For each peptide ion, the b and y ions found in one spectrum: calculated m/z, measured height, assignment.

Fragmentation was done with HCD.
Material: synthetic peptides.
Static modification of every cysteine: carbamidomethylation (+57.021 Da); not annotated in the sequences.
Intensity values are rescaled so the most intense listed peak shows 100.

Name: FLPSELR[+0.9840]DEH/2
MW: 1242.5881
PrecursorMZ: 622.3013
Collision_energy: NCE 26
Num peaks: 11
156.077 1 y1
261.160 13 b2
285.119 3 y2
400.146 4 y3
492.225 100 y8^2
548.767 3 y9^2
557.231 1 y4
670.315 1 y5
799.358 3 y6
886.390 5 y7
983.443 28 y8

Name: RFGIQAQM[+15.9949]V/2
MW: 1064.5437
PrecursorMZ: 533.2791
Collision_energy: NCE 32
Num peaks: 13
118.086 11 y1
265.122 46 y2
301.674 18 b5^2
337.193 26 b6^2
361.198 5 b3
393.180 4 y3
401.222 6 b7^2
474.282 35 b4
474.740 16 b8^2
602.341 77 b5
673.378 46 b6
801.437 100 b7
948.472 12 b8

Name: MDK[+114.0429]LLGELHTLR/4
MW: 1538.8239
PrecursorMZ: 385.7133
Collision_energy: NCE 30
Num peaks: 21
175.119 15 y1
245.110 3 b3^2
247.075 12 b2
263.658 41 y4^2
288.203 8 y2
320.200 31 y5^2
384.722 6 y6^2
386.705 2 b6^2
389.251 51 y3
413.233 100 y7^2
418.217 1 b10^3
469.775 53 y8^2
470.268 27 y11^3
489.213 14 b3
526.310 74 y4
602.297 10 b4
639.394 32 y5
768.436 7 y6
825.458 40 y7
938.542 10 y8
1051.626 2 y9

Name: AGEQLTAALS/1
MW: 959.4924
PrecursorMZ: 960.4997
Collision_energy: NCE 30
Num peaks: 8
129.066 12 b2
258.108 86 b3
386.167 79 b4
499.251 75 b5
600.299 46 b6
671.336 82 b7
742.373 100 b8
855.457 20 b9

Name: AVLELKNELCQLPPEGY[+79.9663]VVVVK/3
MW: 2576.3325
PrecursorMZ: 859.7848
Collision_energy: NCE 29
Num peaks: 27
147.113 4 y1
171.113 7 b2
246.181 8 y2
284.197 4 b3
413.239 5 b4
444.318 1 y4
449.256 2 b8^2
505.798 2 b9^2
526.324 4 b5
535.270 11 y9^2
583.797 100 y10^2
585.813 4 b10^2
640.339 2 y11^2
649.842 4 b11^2
706.384 5 b12^2
768.461 1 b7
803.437 3 b14^2
843.438 3 y7
897.504 5 b8
972.480 2 y8
1010.588 9 b9
1069.533 12 y9
1166.586 45 y10
1170.619 4 b10
1279.670 2 y11
1298.677 5 b11
1411.761 6 b12

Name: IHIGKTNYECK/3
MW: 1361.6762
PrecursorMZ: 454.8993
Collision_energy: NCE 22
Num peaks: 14
147.113 1 y1
251.150 32 b2
307.143 7 y2
364.234 7 b3
436.186 2 y3
471.721 3 y7^2
500.232 24 y8^2
528.777 4 b9^2
556.774 100 y9^2
599.249 4 y4
608.793 1 b10^2
625.303 13 y10^2
713.292 2 y5
814.340 4 y6

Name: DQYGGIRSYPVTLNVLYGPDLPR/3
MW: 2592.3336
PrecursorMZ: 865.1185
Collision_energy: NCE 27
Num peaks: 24
244.093 9 b2
272.172 17 y2
385.256 13 y3
569.270 9 b10^2
597.336 30 y5
618.804 9 b11^2
654.357 91 y6
669.328 22 b12^2
725.870 13 b13^2
782.891 48 b14^2
817.420 100 y7
832.426 70 b15^2
888.968 13 b16^2
930.504 83 y8
1029.573 17 y9
1040.480 30 b9
1143.616 17 y10
1175.631 9 y21^2
1236.601 26 b11
1256.700 4 y11
1337.648 9 b12
1357.747 9 y12
1450.733 9 b13
1564.775 9 b14

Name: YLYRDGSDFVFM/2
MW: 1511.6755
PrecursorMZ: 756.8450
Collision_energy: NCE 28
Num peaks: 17
150.058 18 y1
277.155 4 b2
297.127 100 y2
396.195 2 y3
485.717 6 b8^2
559.251 13 b9^2
596.319 2 b4
608.785 6 b10^2
682.320 1 b11^2
711.346 1 b5
855.400 2 b7
970.427 25 b8
1073.472 1 y9
1117.495 48 b9
1216.563 97 b10
1236.535 5 y10
1363.632 7 b11

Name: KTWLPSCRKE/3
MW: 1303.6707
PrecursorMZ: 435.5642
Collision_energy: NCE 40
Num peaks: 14
148.060 6 y1
230.150 6 b2
276.155 7 y2
296.647 1 y4^2
340.163 4 y5^2
388.690 46 y6^2
416.229 6 b3
432.257 7 y3
445.232 8 y7^2
529.313 6 b4
592.287 17 y4
679.319 44 y5
776.372 100 y6
889.456 15 y7